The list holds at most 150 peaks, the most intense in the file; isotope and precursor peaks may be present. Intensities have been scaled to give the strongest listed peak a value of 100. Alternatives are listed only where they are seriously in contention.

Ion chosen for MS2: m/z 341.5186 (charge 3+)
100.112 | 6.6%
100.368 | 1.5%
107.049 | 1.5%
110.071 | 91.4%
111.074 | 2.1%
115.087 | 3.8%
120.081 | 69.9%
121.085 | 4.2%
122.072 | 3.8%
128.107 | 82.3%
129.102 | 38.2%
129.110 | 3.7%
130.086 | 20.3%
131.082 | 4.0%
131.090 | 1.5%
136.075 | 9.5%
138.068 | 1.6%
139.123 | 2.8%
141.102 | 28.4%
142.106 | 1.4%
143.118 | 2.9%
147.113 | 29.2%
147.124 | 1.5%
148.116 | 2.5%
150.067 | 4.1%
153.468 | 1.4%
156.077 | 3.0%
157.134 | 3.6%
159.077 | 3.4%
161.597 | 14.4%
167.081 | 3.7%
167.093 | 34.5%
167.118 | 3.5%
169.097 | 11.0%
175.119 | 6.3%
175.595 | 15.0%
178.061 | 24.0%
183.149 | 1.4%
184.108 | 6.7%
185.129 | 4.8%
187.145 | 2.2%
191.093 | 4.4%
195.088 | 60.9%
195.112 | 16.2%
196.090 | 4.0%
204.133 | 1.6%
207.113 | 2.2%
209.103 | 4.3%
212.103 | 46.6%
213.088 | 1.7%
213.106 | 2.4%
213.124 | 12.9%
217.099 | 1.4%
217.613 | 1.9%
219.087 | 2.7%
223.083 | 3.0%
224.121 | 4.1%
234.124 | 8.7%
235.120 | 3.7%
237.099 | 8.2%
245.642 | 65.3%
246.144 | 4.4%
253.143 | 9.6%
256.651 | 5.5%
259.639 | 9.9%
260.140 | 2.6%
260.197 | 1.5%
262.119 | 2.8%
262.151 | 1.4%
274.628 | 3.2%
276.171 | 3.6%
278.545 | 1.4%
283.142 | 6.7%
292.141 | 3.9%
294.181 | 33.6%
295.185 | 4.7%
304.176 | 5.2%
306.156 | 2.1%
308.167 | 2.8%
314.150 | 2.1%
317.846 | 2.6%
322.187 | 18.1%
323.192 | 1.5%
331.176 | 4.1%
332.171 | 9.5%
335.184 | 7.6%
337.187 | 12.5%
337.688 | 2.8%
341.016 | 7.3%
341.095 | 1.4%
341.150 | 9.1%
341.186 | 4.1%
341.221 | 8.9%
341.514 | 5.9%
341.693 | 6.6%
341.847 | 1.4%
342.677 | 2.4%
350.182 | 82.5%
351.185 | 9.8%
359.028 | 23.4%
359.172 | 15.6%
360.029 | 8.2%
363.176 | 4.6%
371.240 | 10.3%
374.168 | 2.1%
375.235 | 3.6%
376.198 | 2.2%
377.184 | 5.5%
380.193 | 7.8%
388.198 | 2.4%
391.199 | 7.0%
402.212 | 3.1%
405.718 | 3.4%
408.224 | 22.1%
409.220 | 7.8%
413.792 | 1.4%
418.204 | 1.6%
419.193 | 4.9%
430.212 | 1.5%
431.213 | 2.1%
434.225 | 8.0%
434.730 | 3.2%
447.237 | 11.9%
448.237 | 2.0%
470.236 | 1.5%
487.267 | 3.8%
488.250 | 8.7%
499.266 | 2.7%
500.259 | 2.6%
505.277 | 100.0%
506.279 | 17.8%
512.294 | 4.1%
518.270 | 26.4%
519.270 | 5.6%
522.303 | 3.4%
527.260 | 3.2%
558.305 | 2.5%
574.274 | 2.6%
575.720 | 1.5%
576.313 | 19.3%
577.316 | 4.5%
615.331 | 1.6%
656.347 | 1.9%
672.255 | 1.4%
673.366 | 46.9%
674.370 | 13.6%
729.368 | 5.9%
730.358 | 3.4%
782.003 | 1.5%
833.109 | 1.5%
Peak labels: 147.11 (y1 +K) | 294.18 (y2 +F) | 408.22 (y3 +N) | 505.28 (y4 +P) | 253.14 (y4++) | 576.31 (y5 +A) | 673.37 (y6 +P) | 337.19 (y6++) | 405.72 (y7++ +H) | 434.23 (y8++ +G) | 213.12 (b2 +(ac)-IG) | 350.18 (b3 +H) | 175.60 (b3++) | 447.24 (b4 +P) | 224.12 (b4++) | 518.27 (b5 +A) | 259.64 (b5++) | 308.17 (b6++ +P) | 729.37 (b7 +N) | 129.10 (y1-H2O) | 130.09 (y1-NH3) | 276.17 (y2-H2O) | 391.20 (y3-NH3) | 487.27 (y4-H2O) | 488.25 (y4-NH3) | 656.35 (y6-NH3) | 195.11 (b2-H2O) | 332.17 (b3-H2O) | 500.26 (b5-H2O) | 430.21 (b8-NH3++) | 128.11 (a1) | 185.13 (a2) | 322.19 (a3) | 141.10 (internal PA-CO) | 167.09 (internal GH-CO) | 169.10 (internal PA) | 184.11 (internal PN-CO) | 195.09 (internal GH) | 212.10 (internal PN) | 234.12 (internal NF-CO) | 235.12 (internal HP) | 262.12 (internal NF) | 283.14 (internal APN) | 292.14 (internal GHP) | 306.16 (internal HPA) | 359.17 (internal PNF) | 363.18 (internal GHPA) | 380.19 (internal PAPN) | 527.26 (internal PAPNF) | 110.07 (imm. H) | 120.08 (imm. F) | 111.07 (imm. H M+1) | 121.09 (imm. F M+1) | 129.11 (a1 M+1) | 131.09 (y1-NH3 M+1) | 142.11 (internal PA-CO M+1) | 148.12 (y1 M+1) | 196.09 (internal GH M+1) | 213.11 (internal PN M+1) | 260.14 (b5++ M+1) | 295.19 (y2 M+1) | 323.19 (a3 M+1) | 337.69 (y6++ M+1) | 351.19 (b3 M+1) | 434.73 (y8++ M+1) | 448.24 (b4 M+1) | 506.28 (y4 M+1) | 519.27 (b5 M+1) | 577.32 (y5 M+1) | 674.37 (y6 M+1)
Assignment: (ac)-IGHPAPNFK - very strong
PTMs: acetylation on the N-terminus
Formula: C48H71N13O12
Calculated mass: 1021.5345 Da
Error: -0.5 ppm
Share of listed intensity explained: 75%
Bond coverage: 8 of 8
Neutral mass: 1021.534 Da

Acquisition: Species of origin: Homo sapiens. Proteins were digested with trypsin. Frag. method: HCD.